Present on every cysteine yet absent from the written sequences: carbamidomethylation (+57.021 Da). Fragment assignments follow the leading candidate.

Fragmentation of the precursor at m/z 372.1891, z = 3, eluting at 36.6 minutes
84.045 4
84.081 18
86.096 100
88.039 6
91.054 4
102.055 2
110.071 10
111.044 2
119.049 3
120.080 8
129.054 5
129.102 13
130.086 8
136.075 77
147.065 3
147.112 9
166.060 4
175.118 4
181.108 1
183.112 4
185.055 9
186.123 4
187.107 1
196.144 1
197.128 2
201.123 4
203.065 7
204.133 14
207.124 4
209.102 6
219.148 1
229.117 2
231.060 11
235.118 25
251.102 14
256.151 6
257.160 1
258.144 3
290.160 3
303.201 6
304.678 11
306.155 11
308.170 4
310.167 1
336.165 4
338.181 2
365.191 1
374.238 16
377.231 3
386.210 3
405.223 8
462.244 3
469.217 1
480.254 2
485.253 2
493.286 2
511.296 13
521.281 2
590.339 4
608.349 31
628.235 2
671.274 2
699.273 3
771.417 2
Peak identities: y1 +K = 147.112 | y2 +G = 204.133 | y3 +V = 303.201 | y4 +A = 374.238 | y5 +H = 511.296 | y5^2 = 256.151 | y6 +P = 608.349 | y6^2 = 304.678 | y7 +Y = 771.417 | y7^2 = 386.210 | b2 +ID = 229.117 | y1-H2O = 129.102 | y1-NH3 = 130.086 | y2-H2O = 186.123 | y2-NH3 = 187.107 | a2 = 201.123 | int(HA-CO) = 181.108 | int(DD-CO) = 203.065 | int(PH-CO) = 207.124 | int(HA) = 209.102 | int(DD) = 231.060 | int(PH) = 235.118 | int(PHA) = 306.155 | int(HAV) = 308.170 | int(HAVG) = 365.191 | int(PHAV) = 405.223 | int(PHAVG) = 462.244 | int(YPHA) = 469.217 | imm(K-NH3) = 84.081 | imm(L/I) = 86.096 | imm(D) = 88.039 | imm(H) = 110.071 | imm(Y) = 136.075
Candidate: IDDYPHAVGK [very strong, 99%]
Formula: C50H75N13O16
Monoisotopic mass: 1113.5455 Da
Mass error: -0.0 ppm
Bonds covered: 8 of 9
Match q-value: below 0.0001
Neutral mass: 1113.545 Da
Order not fixed by the main ion series: I1-D2

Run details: Source species: Mytilus edulis. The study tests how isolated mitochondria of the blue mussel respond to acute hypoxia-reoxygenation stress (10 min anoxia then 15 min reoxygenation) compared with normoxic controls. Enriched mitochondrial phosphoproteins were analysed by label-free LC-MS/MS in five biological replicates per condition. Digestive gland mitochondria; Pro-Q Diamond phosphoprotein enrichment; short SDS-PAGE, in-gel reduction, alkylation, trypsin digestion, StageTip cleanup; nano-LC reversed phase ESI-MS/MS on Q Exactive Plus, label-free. Conditions of this sample: material: digestive gland mitochondria; extract: phosphoprotein enrichment; treatment: normoxic control. Protease: trypsin.